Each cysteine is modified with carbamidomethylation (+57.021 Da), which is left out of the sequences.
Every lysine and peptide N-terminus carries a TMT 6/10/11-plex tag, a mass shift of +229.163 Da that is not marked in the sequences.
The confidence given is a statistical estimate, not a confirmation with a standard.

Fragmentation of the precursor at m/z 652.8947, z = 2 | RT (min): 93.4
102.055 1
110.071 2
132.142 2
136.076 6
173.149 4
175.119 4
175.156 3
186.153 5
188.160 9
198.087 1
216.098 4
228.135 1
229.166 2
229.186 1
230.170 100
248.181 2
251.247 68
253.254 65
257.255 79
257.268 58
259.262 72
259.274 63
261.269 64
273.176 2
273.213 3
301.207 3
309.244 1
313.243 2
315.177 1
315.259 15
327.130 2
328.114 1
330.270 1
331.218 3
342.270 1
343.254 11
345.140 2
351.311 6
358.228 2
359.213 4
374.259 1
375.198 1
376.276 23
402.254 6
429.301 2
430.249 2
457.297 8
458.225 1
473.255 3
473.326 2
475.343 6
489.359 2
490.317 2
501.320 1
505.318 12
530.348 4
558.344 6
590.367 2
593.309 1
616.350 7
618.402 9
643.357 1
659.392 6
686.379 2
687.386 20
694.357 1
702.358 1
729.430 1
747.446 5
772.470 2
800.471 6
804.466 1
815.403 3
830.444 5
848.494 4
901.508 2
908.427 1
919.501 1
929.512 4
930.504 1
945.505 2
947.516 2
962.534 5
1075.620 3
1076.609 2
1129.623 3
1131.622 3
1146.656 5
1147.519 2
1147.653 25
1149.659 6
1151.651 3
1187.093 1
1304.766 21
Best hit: INTELEK
Match probability: 80%
Labelled peaks: intact tag at 230.170 | y1 at 376.276 | b4 at 687.386 | a1 at 315.259 | y2 at 505.318 | b1 at 343.254 | y3 at 618.402 | b2 at 457.297 | a4 at 659.392 | b3 at 558.344 | b5 at 800.471 | y6 at 962.534 | y4 at 747.446 | b6 at 929.512 | a3 at 530.348 | y5 at 848.494 | y6-NH3++ at 473.255 | a2 at 429.301 | y6-NH3 at 945.505 | Imm-E at 102.055 | y4-H2O at 729.430

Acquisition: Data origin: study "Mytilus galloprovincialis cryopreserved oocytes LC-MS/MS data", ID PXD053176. The sample comes from Mytilus galloprovincialis. Recorded for this sample: material: oocytes; multiplexed conditions: seawater control, DMSO 1.5 M, ethylene glycol 1.5 M, each cryoprotectant with flash freezing or monitored slow freezing; fraction: 3. The proteins underwent trypsin digestion. Run on LTQ Orbitrap Elite.